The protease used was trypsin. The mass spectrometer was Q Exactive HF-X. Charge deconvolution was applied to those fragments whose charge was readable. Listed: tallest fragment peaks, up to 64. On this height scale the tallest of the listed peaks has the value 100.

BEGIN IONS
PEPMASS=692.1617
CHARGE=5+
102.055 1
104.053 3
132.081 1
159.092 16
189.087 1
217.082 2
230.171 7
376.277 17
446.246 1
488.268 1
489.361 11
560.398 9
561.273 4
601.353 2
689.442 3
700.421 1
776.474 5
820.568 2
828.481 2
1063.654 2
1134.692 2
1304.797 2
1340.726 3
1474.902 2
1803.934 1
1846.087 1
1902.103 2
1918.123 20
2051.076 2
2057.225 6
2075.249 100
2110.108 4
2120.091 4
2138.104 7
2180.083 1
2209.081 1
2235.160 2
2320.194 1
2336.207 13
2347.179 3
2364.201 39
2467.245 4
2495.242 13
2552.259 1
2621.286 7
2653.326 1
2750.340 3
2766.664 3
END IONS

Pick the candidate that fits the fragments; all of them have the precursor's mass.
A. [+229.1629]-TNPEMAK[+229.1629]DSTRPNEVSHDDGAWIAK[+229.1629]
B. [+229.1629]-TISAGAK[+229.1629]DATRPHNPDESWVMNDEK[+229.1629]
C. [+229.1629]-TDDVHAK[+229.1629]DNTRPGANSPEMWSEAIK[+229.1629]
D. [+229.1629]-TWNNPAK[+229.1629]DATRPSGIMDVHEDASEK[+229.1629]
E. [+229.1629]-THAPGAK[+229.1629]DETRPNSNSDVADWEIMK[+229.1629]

[+229.1629]-TDDVHAK[+229.1629]DNTRPGANSPEMWSEAIK[+229.1629], candidate C. Compare the matched b and y ions: 2 for A, 1 for B, 13 for C, 1 for D and 2 for E.

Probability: 0.99
Peak assignments: immonium E = 102.055, immonium M = 104.053, immonium W = 159.092, internal SE-CO = 189.087, internal SE = 217.082, whole tag = 230.171, y1 = 376.277, b2 = 446.246, y2 = 489.361, y3 = 560.398, b3 = 561.273, y4 = 689.442, y5 = 776.474, b8 = 1340.726, b15 = 2051.076, a16 = 2110.108, b16-H2O = 2120.091, b16 = 2138.104, b17 = 2235.160, a18 = 2336.207, b18-NH3 = 2347.179, b18 = 2364.201, a19 = 2467.245, b19 = 2495.242, b21-H2O = 2750.340